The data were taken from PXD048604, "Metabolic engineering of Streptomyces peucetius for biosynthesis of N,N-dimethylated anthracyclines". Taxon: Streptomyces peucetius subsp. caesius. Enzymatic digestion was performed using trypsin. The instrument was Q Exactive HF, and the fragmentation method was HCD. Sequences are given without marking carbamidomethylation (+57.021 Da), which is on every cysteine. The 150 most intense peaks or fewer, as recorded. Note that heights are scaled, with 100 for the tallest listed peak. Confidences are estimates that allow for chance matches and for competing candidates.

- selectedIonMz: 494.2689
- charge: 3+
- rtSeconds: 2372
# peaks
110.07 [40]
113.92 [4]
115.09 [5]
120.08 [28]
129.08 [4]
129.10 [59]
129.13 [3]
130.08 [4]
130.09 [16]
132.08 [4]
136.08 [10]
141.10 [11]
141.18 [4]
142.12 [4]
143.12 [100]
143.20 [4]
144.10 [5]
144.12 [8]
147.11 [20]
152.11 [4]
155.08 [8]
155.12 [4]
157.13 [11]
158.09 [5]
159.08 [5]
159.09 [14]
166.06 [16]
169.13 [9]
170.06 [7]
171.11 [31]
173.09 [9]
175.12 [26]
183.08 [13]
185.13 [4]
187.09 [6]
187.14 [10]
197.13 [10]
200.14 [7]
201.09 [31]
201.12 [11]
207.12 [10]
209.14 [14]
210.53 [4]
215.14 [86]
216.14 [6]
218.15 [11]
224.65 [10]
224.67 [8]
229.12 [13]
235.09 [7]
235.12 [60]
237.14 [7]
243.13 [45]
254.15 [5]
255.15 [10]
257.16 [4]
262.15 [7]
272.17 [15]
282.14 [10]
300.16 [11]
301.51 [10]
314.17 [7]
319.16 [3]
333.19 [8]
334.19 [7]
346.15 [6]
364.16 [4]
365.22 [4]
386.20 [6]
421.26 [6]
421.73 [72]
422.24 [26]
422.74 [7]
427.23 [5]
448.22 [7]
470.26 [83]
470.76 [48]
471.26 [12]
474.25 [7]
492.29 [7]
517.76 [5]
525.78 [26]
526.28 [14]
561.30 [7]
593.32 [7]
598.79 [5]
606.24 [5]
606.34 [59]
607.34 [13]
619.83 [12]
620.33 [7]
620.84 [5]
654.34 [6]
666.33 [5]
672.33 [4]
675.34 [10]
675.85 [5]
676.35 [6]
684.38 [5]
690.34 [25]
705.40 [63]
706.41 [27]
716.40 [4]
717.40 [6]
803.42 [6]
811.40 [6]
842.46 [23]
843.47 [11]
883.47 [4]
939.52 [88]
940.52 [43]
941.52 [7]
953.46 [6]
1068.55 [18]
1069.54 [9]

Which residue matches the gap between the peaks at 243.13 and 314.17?
The residue mass of alanine (A) is 71.04, which matches the gap of 71.04.

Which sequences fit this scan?
IEAVEPHVNAFVR (99%)

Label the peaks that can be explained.
110.07 Imm-H, 120.08 Imm-F, 143.12 AV-CO internal, 144.12 AV-CO internal M+1, 158.09 y1-NH3, 171.11 AV internal, 173.09 EA-CO internal, 175.12 y1, 183.08 EA-H2O internal, 201.09 EA internal, 201.12 VE-CO internal, 207.12 PH-CO internal, 209.14 HV-CO internal, 215.14 a2, 216.14 a2 M+1, 229.12 VE internal, 235.12 PH internal, 237.14 HV internal, 243.13 b2, 257.16 y2-NH3, 282.14 EAV-H2O internal, 300.16 EAV internal, 314.17 b3, 334.19 PHV internal, 346.15 EPH-H2O internal, 364.16 EPH internal, 421.26 y3, 421.73 y7^2+, 422.24 y7^2+ M+1, 422.74 y7^2+ M+2, 470.26 y8^2+, 470.76 y8^2+ M+1, 471.26 y8^2+ M+2, 492.29 y4, 525.78 y9-H2O^2+, 526.28 y9-H2O^2+ M+1, 606.34 y5, 607.34 y5 M+1, 619.83 y11^2+, 620.33 y11^2+ M+1, 620.84 y11^2+ M+2, 675.34 y12-H2O^2+, 675.85 y12-H2O^2+ M+1, 676.35 y12-H2O^2+ M+2, 705.40 y6, 706.41 y6 M+1, 842.46 y7, 843.47 y7 M+1, 939.52 y8, 940.52 y8 M+1, 941.52 y8 M+2, 1068.55 y9